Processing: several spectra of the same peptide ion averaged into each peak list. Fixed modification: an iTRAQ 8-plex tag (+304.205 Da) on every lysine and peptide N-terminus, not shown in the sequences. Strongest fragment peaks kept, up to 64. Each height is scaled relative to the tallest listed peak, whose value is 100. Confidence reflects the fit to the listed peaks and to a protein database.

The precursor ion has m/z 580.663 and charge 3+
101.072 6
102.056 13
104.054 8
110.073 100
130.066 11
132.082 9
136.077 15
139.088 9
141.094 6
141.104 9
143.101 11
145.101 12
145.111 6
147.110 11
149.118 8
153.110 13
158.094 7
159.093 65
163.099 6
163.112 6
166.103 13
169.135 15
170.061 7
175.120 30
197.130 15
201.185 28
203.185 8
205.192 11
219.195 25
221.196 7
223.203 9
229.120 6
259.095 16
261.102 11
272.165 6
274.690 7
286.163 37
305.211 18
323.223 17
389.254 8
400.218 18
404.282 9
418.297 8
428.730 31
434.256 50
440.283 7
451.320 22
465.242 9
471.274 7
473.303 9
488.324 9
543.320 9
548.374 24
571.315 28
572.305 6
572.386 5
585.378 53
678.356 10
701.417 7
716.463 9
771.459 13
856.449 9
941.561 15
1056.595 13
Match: EHIDGLWPVLTR
Match probability: 99%
Runners-up: none
PTMs: only the fixed ones
Molecular formula: C73[13C]7H126N21[15N]O21
Calculated mass: 1738.9673 Da
Matched intensity: 56%
Protein match: Periplasmic trehalase (treA, P13482)
Taxon: Escherichia coli
Annotated peaks: 102.056 -> immonium E, 110.073 -> immonium H, 158.094 -> y1-NH3, 159.093 -> immonium W, 169.135 -> int. PV-CO, 175.120 -> y1, 197.130 -> int. PV, 229.120 -> int. ID, 286.163 -> b2(2+), 305.211 -> intact tag, 389.254 -> y3, 400.218 -> b4(2+), 428.730 -> b5(2+), 434.256 -> b1, 488.324 -> y4, 543.320 -> a2, 571.315 -> b2, 585.378 -> y5, 771.459 -> y6, 856.449 -> b5, 941.561 -> y8, 1056.595 -> y9

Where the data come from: The sample is from Escherichia coli. Frag. method: HCD.